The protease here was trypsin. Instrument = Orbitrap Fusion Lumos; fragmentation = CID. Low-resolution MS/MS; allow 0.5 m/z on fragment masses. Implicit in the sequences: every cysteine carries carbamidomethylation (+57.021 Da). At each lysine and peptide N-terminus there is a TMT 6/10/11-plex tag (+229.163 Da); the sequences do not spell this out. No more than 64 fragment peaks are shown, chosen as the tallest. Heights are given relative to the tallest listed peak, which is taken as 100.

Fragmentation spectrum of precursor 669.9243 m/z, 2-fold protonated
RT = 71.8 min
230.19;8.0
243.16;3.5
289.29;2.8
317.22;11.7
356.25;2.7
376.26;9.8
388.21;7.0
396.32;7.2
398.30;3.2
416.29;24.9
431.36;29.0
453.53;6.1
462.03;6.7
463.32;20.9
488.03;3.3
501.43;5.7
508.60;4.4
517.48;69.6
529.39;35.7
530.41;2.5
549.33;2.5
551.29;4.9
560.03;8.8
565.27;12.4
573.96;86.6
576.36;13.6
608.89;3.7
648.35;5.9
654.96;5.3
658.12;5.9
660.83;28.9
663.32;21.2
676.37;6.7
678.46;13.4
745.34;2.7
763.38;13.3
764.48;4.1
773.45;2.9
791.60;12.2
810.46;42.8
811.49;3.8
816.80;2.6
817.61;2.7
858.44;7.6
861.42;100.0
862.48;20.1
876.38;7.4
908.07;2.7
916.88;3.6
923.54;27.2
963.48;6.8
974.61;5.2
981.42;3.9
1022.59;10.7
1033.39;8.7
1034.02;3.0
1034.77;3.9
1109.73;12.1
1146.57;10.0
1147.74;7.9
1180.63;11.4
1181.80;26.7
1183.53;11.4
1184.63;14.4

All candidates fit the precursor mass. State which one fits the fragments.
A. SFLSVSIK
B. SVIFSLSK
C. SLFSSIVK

B, that is, SVIFSLSK.

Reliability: 99%
Fragment ions: a1 289.29, b1 317.22, y1 376.26, a2 388.21, b2-H2O 398.30, b2 416.29, y2 463.32, a3 501.43, b3 529.39, b3+i 530.41, y3 576.36, a4 648.35, precursor-H2O^2 660.83, y4 663.32, b4 676.37, b5-H2O 745.34, b5 763.38, b5+i 764.48, y5 810.46, y5+i 811.49, b6-H2O 858.44, b6 876.38, y6 923.54, b7 963.48, y7 1022.59